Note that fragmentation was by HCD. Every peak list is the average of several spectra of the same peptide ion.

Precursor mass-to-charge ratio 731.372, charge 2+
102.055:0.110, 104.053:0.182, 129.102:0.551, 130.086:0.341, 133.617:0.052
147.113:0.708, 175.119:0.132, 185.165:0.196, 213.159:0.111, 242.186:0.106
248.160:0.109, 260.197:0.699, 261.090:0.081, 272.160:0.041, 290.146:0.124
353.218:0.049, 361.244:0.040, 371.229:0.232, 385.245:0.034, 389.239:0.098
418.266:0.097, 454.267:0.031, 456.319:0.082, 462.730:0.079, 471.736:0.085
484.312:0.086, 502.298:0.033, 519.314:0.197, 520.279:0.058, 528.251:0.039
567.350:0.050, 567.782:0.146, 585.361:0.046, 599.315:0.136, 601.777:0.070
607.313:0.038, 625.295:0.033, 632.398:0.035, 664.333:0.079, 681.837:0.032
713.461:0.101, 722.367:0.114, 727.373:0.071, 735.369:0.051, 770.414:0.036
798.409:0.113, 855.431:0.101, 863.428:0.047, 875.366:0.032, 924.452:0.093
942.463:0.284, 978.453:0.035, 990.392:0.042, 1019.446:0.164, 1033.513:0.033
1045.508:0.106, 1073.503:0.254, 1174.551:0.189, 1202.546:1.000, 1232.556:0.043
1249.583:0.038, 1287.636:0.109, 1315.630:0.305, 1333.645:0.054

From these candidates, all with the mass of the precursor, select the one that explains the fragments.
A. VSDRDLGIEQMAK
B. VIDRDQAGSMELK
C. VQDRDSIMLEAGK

The answer is B.

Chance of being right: 99%
Assignments: 102.055: Imm-E; 104.053: Imm-M; 129.102: y1-H2O+; 130.086: y1-NH3+; 147.113: y1+; 185.165: a2+; 213.159: b2+; 242.186: y2-H2O+; 260.197: y2+; 261.090: internal-ME; 371.229: y3-H2O+; 389.239: y3+; 462.730: b9-H2O++; 471.736: b9++; 520.279: y4+; 528.251: b10-H2O++; 567.782: y10++; 599.315: b5+; 601.777: b11++; 607.313: y5+; 625.295: y11++; 664.333: y6+; 681.837: y12++; 722.367: p-H2O++; 727.373: b6+; 735.369: y7+; 770.414: a7+; 798.409: b7+; 855.431: b8+; 863.428: y8+; 924.452: b9-H2O+; 942.463: b9+; 978.453: y9+; 1045.508: a10+; 1073.503: b10+; 1174.551: a11+; 1202.546: b11+; 1232.556: y11-NH3+; 1249.583: y11+; 1287.636: a12+; 1315.630: b12+